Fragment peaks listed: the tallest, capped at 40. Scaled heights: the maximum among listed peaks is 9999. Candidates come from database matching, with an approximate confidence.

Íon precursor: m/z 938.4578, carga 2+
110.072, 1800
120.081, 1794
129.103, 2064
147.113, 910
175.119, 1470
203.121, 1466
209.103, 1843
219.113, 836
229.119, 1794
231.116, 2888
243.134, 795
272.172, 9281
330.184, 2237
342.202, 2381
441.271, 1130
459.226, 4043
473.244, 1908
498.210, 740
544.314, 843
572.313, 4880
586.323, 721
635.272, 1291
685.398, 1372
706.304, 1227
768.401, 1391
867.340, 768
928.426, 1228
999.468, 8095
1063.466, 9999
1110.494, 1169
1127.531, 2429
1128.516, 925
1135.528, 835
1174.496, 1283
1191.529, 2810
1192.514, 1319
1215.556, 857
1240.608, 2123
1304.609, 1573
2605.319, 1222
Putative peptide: MVVELIQPVAC[+57.0215]EQGM[+15.9949]R, probability 99%
Precursor mass error: -2.2 ppm
Matched intensity: 59%
Protein: Elongation factor Tu (LOC100830133, I1IB68)
Protein positions: 436-451
Protein's organism: Brachypodium distachyon
Neutral mass: 1874.901 Da
Residues whose order the peaks leave open: M1-V2, P8-V9, A10-M15
Fragment ions:
110.072, 1800 <unassigned>
120.081, 1794 <unassigned>
129.103, 2064 <unassigned>
147.113, 910 <unassigned>
175.119, 1470 <y1>
203.121, 1466 <a2>
209.103, 1843 <unassigned>
219.113, 836 <unassigned>
229.119, 1794 <unassigned>
231.116, 2888 <b2>
243.134, 795 <unassigned>
272.172, 9281 <unassigned>
330.184, 2237 <b3>
342.202, 2381 <int(VEL)>
441.271, 1130 <int(VVEL)>
459.226, 4043 <b4>
473.244, 1908 <unassigned>
498.210, 740 <unassigned>
544.314, 843 <a5>
572.313, 4880 <b5>
586.323, 721 <unassigned>
635.272, 1291 <unassigned>
685.398, 1372 <b6>
706.304, 1227 <unassigned>
768.401, 1391 <unassigned>
867.340, 768 <y7>
928.426, 1228 <unassigned>
999.468, 8095 <y9-CH4SO>
1063.466, 9999 <y9>
1110.494, 1169 <unassigned>
1127.531, 2429 <y10-CH4SO>
1128.516, 925 <unassigned>
1135.528, 835 <unassigned>
1174.496, 1283 <y10-NH3>
1191.529, 2810 <y10>
1192.514, 1319 <unassigned>
1215.556, 857 <unassigned>
1240.608, 2123 <y11-CH4SO>
1304.609, 1573 <y11>
2605.319, 1222 <unassigned>

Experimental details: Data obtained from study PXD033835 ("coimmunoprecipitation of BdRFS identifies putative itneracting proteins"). Sample species: Brachypodium distachyon. Sample conditions: material: leaf; health: healthy; extract: co-immunoprecipitation eluate, in-gel trypsin digest. The proteins had been digested by trypsin. MS/MS acquired on Q Exactive HF. The peak lists were processed by MaxQuant, which moves fragments of known charge to their 1+ m/z.